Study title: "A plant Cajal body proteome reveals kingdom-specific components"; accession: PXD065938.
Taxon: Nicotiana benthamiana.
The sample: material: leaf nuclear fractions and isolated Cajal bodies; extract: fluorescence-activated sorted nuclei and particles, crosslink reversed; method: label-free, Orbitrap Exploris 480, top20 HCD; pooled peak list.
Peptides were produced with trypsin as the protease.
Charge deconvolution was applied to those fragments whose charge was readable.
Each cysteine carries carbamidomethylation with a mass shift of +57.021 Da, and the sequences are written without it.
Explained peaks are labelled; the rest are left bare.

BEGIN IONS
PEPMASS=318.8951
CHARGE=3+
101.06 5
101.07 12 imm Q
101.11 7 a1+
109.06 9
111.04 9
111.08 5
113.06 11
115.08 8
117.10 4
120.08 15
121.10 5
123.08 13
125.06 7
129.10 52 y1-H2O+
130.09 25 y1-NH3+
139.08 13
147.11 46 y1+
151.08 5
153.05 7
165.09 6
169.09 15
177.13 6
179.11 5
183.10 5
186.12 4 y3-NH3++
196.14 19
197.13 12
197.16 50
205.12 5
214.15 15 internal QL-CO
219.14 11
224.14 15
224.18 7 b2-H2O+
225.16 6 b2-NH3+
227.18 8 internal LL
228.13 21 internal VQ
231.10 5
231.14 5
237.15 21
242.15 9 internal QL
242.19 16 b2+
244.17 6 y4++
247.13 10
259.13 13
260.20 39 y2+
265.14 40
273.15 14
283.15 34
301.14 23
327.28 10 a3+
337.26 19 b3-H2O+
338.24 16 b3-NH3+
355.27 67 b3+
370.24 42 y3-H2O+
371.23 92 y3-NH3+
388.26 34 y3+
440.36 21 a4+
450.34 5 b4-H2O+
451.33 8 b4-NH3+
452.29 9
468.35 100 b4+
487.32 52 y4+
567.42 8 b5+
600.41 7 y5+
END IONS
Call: KLLLVQLK
P(correct): 0.99
Modifications: none | Chemical formula: C46H87N11O10 | Theoretical neutral mass: 953.6637 Da | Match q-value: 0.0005 | Precursor neutral mass: 953.663 Da | Order taken from the database: K1-L2